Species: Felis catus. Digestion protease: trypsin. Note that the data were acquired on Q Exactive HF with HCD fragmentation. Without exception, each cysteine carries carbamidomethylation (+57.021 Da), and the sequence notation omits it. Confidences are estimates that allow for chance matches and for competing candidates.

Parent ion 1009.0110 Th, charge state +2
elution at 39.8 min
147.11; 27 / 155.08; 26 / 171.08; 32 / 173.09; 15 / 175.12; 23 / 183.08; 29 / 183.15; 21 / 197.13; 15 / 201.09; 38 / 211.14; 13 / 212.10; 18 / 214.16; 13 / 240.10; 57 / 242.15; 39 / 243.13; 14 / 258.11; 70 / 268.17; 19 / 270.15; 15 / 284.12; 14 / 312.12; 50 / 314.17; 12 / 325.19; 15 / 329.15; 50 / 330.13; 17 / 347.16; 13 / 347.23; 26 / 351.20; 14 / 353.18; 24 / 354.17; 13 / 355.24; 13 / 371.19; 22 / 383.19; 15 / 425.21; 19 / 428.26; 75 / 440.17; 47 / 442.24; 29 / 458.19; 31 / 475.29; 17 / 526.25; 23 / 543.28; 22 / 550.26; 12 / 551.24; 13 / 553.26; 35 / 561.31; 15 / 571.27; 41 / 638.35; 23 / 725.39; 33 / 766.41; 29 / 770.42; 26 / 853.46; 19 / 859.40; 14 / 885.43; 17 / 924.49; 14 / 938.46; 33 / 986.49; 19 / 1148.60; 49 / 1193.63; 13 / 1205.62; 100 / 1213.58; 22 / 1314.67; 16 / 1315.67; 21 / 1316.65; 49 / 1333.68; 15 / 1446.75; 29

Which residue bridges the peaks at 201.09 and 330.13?
The step is 129.04; glutamate (E) has residue mass 129.04 and matches it.

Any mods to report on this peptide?
No.

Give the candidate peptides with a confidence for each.
EAEQLLQGPLGDQYQTVK - 0.99

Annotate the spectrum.
147.11: y1
155.08: internal GP
173.09: a2
183.08: b2-H2O
183.15: internal PL-CO
201.09: b2
211.14: internal PL
214.16: internal QL-CO
240.10: internal EQ-H2O
242.15: internal QL
258.11: internal EQ
268.17: internal GPL
312.12: b3-H2O
325.19: internal GPLG
329.15: internal AEQ
330.13: b3
347.23: y3
353.18: internal EQL-H2O
371.19: internal EQL
383.19: internal PLGD
458.19: b4
475.29: y4
553.26: b5-H2O
571.27: b5
638.35: y5
766.41: y6
938.46: y8
1148.60: y10
1205.62: y11
1315.67: y12-H2O
1316.65: y12-NH3
1333.68: y12
1446.75: y13

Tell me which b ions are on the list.
b2, b3, b4 and b5.

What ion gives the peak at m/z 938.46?
That's y8 at m/z 938.46, in other words the last 8 residues (GDQYQTVK), charge 1+.

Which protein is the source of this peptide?
Laminin subunit beta 2 (LAMB2, A0ABI8ASV9), residues 1700 to 1717.

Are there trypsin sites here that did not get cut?
None.